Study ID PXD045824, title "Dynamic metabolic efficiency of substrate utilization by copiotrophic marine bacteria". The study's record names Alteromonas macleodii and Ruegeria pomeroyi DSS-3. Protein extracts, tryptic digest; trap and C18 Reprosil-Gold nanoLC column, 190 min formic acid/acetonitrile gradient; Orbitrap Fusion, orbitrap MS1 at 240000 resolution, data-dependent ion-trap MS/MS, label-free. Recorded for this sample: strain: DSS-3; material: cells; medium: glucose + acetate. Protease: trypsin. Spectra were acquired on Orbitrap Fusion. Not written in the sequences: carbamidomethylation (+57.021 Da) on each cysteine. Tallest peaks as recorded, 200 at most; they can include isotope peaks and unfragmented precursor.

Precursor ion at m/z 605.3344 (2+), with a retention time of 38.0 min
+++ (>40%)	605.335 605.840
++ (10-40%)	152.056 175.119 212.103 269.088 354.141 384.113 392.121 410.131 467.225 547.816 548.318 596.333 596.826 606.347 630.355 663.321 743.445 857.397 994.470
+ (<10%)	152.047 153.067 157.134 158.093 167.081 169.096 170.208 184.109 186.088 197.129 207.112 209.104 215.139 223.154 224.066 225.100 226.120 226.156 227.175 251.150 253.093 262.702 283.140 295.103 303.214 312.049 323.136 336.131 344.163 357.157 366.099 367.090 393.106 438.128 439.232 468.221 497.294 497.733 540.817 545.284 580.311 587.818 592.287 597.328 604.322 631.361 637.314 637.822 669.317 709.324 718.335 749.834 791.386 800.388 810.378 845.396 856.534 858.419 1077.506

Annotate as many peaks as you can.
{"158.093": "y1-17", "175.119": "y1", "303.214": "y2", "336.131": "b3-18", "354.141": "b3", "439.232": "a4", "467.225": "b4", "497.294": "y8(2+)", "580.311": "b5", "596.333": "precursor-18(2+)", "596.826": "precursor-17(2+)", "597.328": "precursor-17(2+) isotope", "605.335": "precursor(2+)", "605.840": "precursor(2+) isotope", "606.347": "precursor(2+) 2nd isotope", "630.355": "y5", "631.361": "y5 isotope", "743.445": "y6", "856.534": "y7"}

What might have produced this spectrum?
1. TDHLIPTEKR (99%)